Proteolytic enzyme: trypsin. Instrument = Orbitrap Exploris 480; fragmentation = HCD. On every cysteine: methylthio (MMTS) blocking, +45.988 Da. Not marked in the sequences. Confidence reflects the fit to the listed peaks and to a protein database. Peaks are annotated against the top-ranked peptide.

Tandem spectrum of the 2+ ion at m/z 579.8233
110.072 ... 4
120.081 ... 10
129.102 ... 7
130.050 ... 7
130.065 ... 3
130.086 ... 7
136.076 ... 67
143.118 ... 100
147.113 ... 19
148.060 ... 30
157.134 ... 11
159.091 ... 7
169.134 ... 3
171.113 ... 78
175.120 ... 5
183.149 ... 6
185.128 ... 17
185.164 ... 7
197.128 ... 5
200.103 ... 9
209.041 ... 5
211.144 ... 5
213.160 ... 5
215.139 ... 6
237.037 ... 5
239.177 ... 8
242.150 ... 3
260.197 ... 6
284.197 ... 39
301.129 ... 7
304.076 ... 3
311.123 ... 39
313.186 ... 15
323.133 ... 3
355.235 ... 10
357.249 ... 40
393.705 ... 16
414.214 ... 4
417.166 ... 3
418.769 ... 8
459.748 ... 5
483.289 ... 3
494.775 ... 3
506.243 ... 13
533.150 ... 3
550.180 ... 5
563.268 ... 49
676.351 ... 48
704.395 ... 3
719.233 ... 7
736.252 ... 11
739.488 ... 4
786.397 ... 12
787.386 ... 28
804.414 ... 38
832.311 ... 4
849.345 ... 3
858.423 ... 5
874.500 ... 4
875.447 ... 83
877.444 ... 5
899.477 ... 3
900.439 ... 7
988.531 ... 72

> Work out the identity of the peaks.
y(1) at 147.113, y(2) at 260.197, y(3) at 357.249, y(4) at 506.243, y(5) at 563.268, y(6) at 676.351, y(7) at 804.414, y(8) at 875.447, y(9) at 988.531, b(2) at 171.113, b(3) at 284.197, b(4) at 355.235, b(5) at 483.289, y(1)-H2O at 129.102, y(1)-NH3 at 130.086, y(7)-NH3 at 787.386, y(8)-NH3 at 858.423, a(2) at 143.118, internal LA-CO at 157.134, internal PI-CO at 183.149, internal LA at 185.128, internal VL-CO at 185.164, internal AQ at 200.103, internal PI at 211.144, internal VL at 213.160, internal QL at 242.150, internal GCP at 304.076, internal LAQ at 313.186, internal LGCP at 417.166

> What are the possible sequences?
{"AVLAQLGCPIK": 0.99}

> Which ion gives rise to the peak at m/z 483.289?
The identity of the m/z 483.289 peak is b(5): the first 5 residues (AVLAQ), charge 1+.

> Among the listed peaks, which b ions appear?
b2, b3, b4 and b5.

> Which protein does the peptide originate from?
NLR family member X1 (Nlrx1, Q5FVQ8), residues 635 to 645.

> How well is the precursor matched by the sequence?
The calculated m/z is 579.8223, so the error is +1.7 ppm.